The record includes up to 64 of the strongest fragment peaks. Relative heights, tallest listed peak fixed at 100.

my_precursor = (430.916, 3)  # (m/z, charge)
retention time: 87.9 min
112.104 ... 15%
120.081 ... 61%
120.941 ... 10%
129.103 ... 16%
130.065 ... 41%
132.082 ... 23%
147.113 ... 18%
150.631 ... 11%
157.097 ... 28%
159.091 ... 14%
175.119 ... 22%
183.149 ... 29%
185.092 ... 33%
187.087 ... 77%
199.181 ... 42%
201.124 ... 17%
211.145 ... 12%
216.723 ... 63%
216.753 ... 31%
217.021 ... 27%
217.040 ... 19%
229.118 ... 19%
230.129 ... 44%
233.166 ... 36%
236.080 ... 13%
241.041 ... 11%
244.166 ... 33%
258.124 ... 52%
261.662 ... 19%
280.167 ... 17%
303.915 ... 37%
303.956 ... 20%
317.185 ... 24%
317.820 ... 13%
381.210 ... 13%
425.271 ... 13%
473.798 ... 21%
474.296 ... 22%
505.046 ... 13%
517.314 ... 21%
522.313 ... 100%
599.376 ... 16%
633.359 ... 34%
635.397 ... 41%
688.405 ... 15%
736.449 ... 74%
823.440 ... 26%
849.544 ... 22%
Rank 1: AWSPLTLPHIR
Posterior probability: 0.99
Next best: n/a
PTMs: none; Elemental formula: C61H95N17O14; Monoisotopic mass: 1289.7244 Da; Matched intensity: 34%; Bonds covered: 7 of 10; From protein: Beta-1,4-N-acetyl-galactosaminyl transferase 1 (B4galnt1, A0A1Z4EAV4); Residues: 26-36; Organism: Mus musculus; Observed mass: 1289.726 Da
Fragment matches: 159.091 is immonium W, 175.119 is y1, 230.129 is a2, 258.124 is b2, 261.662 is y4++, 425.271 is y7++, 473.798 is y8++, 474.296 is y8++ isotope, 517.314 is y9++, 522.313 is y4, 635.397 is y5, 736.449 is y6, 849.544 is y7

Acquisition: Sample: Mus musculus. Sample conditions: genotype: wild type; health: healthy. The digesting enzyme was trypsin. Mass spectrometer Q Exactive HF-X, fragmentation HCD.